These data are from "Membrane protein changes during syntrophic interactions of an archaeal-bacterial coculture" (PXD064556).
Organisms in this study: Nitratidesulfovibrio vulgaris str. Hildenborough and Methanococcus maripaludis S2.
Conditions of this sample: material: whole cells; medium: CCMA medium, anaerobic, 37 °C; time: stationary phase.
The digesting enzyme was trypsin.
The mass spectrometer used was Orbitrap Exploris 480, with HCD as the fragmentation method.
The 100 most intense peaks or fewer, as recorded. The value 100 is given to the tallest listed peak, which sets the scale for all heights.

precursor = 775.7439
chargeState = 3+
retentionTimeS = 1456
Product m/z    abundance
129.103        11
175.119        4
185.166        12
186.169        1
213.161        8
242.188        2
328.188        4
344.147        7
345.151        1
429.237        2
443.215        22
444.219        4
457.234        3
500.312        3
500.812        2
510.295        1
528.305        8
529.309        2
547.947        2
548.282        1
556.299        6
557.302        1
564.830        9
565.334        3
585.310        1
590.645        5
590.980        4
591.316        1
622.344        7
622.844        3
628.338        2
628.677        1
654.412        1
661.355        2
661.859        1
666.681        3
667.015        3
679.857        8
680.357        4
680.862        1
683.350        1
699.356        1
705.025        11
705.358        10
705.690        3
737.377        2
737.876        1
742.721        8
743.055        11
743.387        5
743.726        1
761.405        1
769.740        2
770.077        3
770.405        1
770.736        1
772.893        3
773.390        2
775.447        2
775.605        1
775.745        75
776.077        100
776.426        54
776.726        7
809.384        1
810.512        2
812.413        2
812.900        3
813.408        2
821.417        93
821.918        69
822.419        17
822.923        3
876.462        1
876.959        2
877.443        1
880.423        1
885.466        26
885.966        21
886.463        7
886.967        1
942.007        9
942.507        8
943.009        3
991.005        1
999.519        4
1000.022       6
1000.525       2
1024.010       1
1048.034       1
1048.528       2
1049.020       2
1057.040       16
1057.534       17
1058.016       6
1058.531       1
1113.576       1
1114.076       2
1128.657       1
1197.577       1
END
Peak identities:
y1 175.12
y9^2+ 500.31
y10 1128.66
y10^2+ 564.83
y11^2+ 622.34
y12^2+ 679.86
y13^2+ 737.38
y14^2+ 772.89
y15^2+ 821.42
y16^2+ 885.47
y17^2+ 942.01
y18^2+ 999.52
y18^3+ 666.68
y19^2+ 1057.04
y19^3+ 705.03
y20^2+ 1113.58
y20^3+ 742.72
b2 213.16
b3 328.19
b4 443.22
b5 556.30
b11 1197.58
y5-NH3 654.41
y15-H2O^2+ 812.41
y15-NH3^2+ 812.90
y16-H2O^2+ 876.46
y16-NH3^2+ 876.96
y18-NH3^2+ 991.01
y19-H2O^2+ 1048.03
y19-NH3^2+ 1048.53
a2 185.17
a5 528.31
precursor-H2O^3+ 769.74
precursor^3+ 775.75
int(IK) 242.19
int(LDD) 344.15
int(LDDI) 457.23
a2 isotope 186.17
int(LDD) isotope 345.15
b4 isotope 444.22
y9^2+ isotope 500.81
a5 isotope 529.31
b5 isotope 557.30
y10^2+ isotope 565.33
y11^2+ isotope 622.84
y18^3+ isotope 667.02
y12^2+ isotope 680.36
y12^2+ 2nd isotope 680.86
y19^3+ isotope 705.36
y19^3+ 2nd isotope 705.69
y13^2+ isotope 737.88
y20^3+ isotope 743.06
y20^3+ 2nd isotope 743.39
y20^3+ 3rd isotope 743.73
precursor-H2O^3+ isotope 770.08
y14^2+ isotope 773.39
precursor^3+ isotope 776.08
y15-NH3^2+ isotope 813.41
y15^2+ isotope 821.92
y15^2+ 2nd isotope 822.42
y15^2+ 3rd isotope 822.92
y16^2+ isotope 885.97
y16^2+ 2nd isotope 886.46
y16^2+ 3rd isotope 886.97
y17^2+ isotope 942.51
y17^2+ 2nd isotope 943.01
y18^2+ isotope 1000.02
y18^2+ 2nd isotope 1000.53
y19^2+ isotope 1057.53
y20^2+ isotope 1114.08
Putative peptide: VLDDIKPADDDETAGVNIIRR (prob. 99%)
PTMs: none
Formula: C98H165N29O36
Taxon: Nitratidesulfovibrio vulgaris
Observed mass: 2324.210 Da
Stretches of unproven order: T13-R20